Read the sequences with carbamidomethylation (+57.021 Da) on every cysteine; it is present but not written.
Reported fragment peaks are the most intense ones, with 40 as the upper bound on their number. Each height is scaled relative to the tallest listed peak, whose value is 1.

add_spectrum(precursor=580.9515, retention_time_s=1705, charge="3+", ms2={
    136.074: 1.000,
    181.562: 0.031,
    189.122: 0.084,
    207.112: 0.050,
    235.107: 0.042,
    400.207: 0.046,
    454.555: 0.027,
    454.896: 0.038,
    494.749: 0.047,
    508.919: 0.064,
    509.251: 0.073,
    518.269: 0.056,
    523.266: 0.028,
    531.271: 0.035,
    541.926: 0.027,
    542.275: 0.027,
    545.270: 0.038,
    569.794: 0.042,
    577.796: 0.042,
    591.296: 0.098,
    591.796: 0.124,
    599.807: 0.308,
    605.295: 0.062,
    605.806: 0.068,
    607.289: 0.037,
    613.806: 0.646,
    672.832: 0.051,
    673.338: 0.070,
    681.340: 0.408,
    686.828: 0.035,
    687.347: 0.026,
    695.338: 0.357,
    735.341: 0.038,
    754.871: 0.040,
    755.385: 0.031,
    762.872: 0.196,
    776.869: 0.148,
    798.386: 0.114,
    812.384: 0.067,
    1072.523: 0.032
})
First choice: YGTERQPRTHYYAV
ID confidence: 99%
Modified residues: none
Molecular formula: C78H113N23O23
Intensity explained: 56%
Bond coverage: 8 of 13
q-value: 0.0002
Taxon: Homo sapiens
Order not fixed by the main ion series: Y1-R5, P7-R8
Interpreted peaks: imm Y at 136.074, y2 at 189.122, int. YA-CO at 207.112, int. YA at 235.107, b8^2 at 494.749, b9^2 at 545.270, b10-NH3^2 at 605.295, b5 at 607.289, b10^2 at 613.806, b11-NH3^2 at 686.828, b11^2 at 695.338, b6 at 735.341, b12^2 at 776.869, b13^2 at 812.384, b9-NH3 at 1072.523

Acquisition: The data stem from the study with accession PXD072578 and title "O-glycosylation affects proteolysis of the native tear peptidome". Sample organism: Homo sapiens. Digestion enzyme: none used. Spectra from Orbitrap Eclipse, fragmentation method HCD.